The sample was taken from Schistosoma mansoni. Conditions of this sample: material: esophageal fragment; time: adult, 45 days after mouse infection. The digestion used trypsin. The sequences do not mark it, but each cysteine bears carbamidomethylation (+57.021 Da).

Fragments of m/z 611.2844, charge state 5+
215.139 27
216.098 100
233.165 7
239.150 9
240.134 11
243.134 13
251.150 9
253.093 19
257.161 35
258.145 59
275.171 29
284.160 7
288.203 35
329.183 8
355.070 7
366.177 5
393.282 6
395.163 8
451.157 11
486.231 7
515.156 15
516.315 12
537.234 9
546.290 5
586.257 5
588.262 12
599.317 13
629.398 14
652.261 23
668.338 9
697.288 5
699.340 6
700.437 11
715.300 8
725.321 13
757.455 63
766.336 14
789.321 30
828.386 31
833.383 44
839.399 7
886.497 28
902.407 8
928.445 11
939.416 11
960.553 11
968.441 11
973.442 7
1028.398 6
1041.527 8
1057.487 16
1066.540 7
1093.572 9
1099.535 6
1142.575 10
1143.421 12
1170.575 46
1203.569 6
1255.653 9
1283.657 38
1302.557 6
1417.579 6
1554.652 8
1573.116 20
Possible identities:
1) SQLEAERDNLASALHDAEEALHDM[Oxidation]DQK 90%
Modified residues: oxidation on M24
Elemental formula: C124H198N38O50S
Theoretical neutral mass: 3051.3840 Da
Mass error: +0.5 ppm
Matched intensity: 37%
Cleavages seen: 11 of 26
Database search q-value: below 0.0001
Observed mass: 3051.386 Da
Order taken from the database: S1-Q2, E4-L14, A17-E19, M24-D25, Q26-K27
Peaks accounted for:
215.139 27 unassigned
216.098 100 b2
233.165 7 unassigned
239.150 9 unassigned
240.134 11 unassigned
243.134 13 unassigned
251.150 9 unassigned
253.093 19 unassigned
257.161 35 y2-H2O
258.145 59 y2-NH3
275.171 29 y2
284.160 7 unassigned
288.203 35 unassigned
329.183 8 b3
355.070 7 unassigned
366.177 5 int LHD
393.282 6 unassigned
395.163 8 y6++
451.157 11 unassigned
486.231 7 int EAER
515.156 15 int HDM[Oxidation]D
516.315 12 unassigned
537.234 9 y4
546.290 5 unassigned
586.257 5 unassigned
588.262 12 y5-CH4SO
599.317 13 unassigned
629.398 14 unassigned
652.261 23 y5
668.338 9 unassigned
697.288 5 unassigned
699.340 6 unassigned
700.437 11 unassigned
715.300 8 unassigned
725.321 13 y6-CH4SO
757.455 63 unassigned
766.336 14 unassigned
789.321 30 y6
828.386 31 unassigned
833.383 44 unassigned
839.399 7 b23+++
886.497 28 unassigned
902.407 8 y7
928.445 11 unassigned
939.416 11 unassigned
960.553 11 unassigned
968.441 11 unassigned
973.442 7 y8
1028.398 6 unassigned
1041.527 8 unassigned
1057.487 16 unassigned
1066.540 7 unassigned
1093.572 9 unassigned
1099.535 6 unassigned
1142.575 10 unassigned
1143.421 12 unassigned
1170.575 46 unassigned
1203.569 6 unassigned
1255.653 9 unassigned
1283.657 38 unassigned
1302.557 6 y11
1417.579 6 y12
1554.652 8 y13
1573.116 20 unassigned